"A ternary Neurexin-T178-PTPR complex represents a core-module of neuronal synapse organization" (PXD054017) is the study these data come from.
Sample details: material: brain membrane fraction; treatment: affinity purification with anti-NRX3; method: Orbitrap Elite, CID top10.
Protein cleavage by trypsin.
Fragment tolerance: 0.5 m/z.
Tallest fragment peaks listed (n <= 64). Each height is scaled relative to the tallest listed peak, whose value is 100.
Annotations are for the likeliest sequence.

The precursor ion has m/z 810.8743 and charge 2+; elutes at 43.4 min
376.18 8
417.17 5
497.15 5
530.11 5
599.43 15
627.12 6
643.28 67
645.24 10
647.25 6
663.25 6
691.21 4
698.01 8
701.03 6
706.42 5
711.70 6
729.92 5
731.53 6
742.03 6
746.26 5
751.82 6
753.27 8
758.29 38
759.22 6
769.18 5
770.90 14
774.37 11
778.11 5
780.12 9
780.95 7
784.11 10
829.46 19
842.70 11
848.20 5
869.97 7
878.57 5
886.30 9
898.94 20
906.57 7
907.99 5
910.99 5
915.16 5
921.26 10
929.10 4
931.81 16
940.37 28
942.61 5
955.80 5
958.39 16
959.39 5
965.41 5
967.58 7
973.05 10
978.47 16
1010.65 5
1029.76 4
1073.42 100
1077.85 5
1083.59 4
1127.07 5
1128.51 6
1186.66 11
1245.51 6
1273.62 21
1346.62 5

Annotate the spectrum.
376.18 -> y4, 643.28 -> y7 +PAV, 758.29 -> y8 +D, 829.46 -> y9 +A, 958.39 -> y10 +T[+27.9949], 1073.42 -> y11 +D, 1186.66 -> y12 +L, 1273.62 -> y13 +S, 663.25 -> b6, 978.47 -> b9 +T[+27.9949]AD, 1245.51 -> b12 +PAV, 1346.62 -> b13 +T, 940.37 -> y10-H2O, 417.17 -> b4-H2O, 530.11 -> b5-H2O, 645.24 -> b6-H2O, 774.37 -> b7-H2O, 1128.51 -> b11-H2O, 759.22 -> y8 iso1, 959.39 -> y10 iso1

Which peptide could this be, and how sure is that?
MSESLDT[+27.9949]ADPAVTGAK - 90%

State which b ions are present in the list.
b6, b9, b12 and b13.

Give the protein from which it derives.
Ras-related protein Rab-3A (Rab3a, P63011, Mus musculus), residues 187 to 202; the same sequence is also encoded elsewhere (other genes: 1).

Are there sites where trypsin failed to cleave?
None present.